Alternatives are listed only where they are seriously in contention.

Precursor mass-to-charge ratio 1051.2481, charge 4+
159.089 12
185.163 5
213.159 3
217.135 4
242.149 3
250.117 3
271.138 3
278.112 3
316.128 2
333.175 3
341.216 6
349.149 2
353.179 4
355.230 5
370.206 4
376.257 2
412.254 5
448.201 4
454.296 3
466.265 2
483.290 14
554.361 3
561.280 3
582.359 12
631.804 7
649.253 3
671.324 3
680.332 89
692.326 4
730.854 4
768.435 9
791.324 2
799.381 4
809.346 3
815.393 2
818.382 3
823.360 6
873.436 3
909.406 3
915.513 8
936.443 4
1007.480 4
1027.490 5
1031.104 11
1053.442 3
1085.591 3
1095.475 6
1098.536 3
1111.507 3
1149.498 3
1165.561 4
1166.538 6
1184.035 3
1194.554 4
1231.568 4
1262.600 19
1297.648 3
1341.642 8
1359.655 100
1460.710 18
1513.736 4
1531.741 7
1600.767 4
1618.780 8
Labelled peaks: 333.175 (y3 +ADK), 448.201 (y4 +D), 561.280 (y5 +L), 692.326 (y6 +M), 823.360 (y7 +M), 936.443 (y8 +L), 1007.480 (y9 +A), 1165.561 (y11 +GT), 1262.600 (y12 +P), 631.804 (y12²⁺), 1359.655 (y13 +P), 680.332 (y13²⁺), 1460.710 (y14 +T), 730.854 (y14²⁺), 1531.741 (y15 +A), 1618.780 (y16 +S), 213.159 (b2 +LV), 341.216 (b3 +Q), 412.254 (b4 +A), 483.290 (b5 +A), 582.359 (b6 +V), 768.435 (b7 +W), 915.513 (b8 +F), 1341.642 (y13-H2O), 671.324 (y13-H2O²⁺), 1513.736 (y15-H2O), 1600.767 (y16-H2O), 1184.035 (y22-NH3²⁺), 466.265 (b5-NH3), 185.163 (a2), 554.361 (a6), 242.149 (int. AAV), 250.117 (int. NY-CO), 271.138 (int. QAA), 278.112 (int. NY), 316.128 (int. WE), 349.149 (int. ANY), 353.179 (int. TPPG), 370.206 (int. VQAA), 159.089 (immonium W)
Proposed peptide: LVQAAVWFLGENANYAASEYAWESATPPGTALMMLDADK - very strong
Elemental formula: C190H281N45O59S2 | Calculated mass: 4200.9813 Da | Observed mass: 4200.963 Da | Residues the ladder does not order: L1-V2, L9-E23, G29-T30, A37-K39

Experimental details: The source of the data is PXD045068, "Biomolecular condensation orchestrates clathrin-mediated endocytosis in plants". Biological source: Arabidopsis thaliana. Experimental condition: strain: PSB-D; material: cell suspension culture. Digested with trypsin. MS/MS acquired on Q Exactive.